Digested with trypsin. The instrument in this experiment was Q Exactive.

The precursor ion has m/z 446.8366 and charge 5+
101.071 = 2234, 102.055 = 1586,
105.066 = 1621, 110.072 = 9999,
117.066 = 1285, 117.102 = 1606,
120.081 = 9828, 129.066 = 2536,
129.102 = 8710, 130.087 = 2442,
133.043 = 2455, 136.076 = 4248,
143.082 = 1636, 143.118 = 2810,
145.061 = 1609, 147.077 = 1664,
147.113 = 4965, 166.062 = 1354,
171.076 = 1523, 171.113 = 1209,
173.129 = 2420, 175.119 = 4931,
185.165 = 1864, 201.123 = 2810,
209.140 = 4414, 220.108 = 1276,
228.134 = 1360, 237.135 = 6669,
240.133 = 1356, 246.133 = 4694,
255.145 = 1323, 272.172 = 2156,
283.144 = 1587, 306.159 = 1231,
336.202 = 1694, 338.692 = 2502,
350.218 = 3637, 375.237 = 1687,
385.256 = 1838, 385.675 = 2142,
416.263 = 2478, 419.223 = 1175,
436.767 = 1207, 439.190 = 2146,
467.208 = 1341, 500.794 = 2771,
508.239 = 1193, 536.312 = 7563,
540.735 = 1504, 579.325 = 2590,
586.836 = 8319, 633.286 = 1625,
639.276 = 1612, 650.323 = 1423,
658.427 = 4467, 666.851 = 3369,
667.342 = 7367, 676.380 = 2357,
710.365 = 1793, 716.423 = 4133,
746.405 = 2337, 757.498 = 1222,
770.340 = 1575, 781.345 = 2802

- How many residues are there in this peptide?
  It has 20 residues.

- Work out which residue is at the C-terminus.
  The residue is arginine (R).

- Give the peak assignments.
  101.071: imm(Q), 110.072: imm(H), 133.043: imm(C(cam)), 175.119: y1, 185.165: a2, 255.145: y2-NH3, 272.172: y2, 336.202: internal VHV, 350.218: b3, 385.256: y3, 436.767: y7++, 500.794: y8++, 586.836: y10++, 666.851: y11++, 710.365: y12++, 716.423: y6

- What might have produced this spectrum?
  IVHVSTSSSC(cam)TAQRPPHLPR
Conf.: 98%

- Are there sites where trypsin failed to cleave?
  The peptide contains none.